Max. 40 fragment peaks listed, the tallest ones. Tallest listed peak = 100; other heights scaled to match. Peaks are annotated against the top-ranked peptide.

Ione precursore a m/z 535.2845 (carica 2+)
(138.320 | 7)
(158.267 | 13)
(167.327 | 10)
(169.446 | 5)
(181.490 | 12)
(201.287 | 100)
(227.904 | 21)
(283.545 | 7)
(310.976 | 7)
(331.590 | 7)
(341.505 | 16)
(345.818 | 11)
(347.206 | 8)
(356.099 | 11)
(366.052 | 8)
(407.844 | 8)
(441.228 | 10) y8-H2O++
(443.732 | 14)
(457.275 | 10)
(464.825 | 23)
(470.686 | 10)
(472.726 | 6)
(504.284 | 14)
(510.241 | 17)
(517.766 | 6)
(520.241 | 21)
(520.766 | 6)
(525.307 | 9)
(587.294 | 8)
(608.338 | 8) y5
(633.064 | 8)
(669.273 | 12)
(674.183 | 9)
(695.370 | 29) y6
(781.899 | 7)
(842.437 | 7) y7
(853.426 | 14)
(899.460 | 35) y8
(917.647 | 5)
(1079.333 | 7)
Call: GIGFSYANIK
Certainty: 0.85
Modifications: none
Molecular formula: C50H76N12O14
Explained intensity: 16%
Bond coverage: 4 of 9
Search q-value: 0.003
Source protein: Salivary secreted peptide (100500745, C1PIJ1)
Location: 84-93
Peptide ends: one end was not made by the enzyme

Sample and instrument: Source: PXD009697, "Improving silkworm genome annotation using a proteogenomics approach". The sample is from Bombyx mori. Enzymatic digestion was performed using trypsin. Mass spectrometer: LTQ Orbitrap.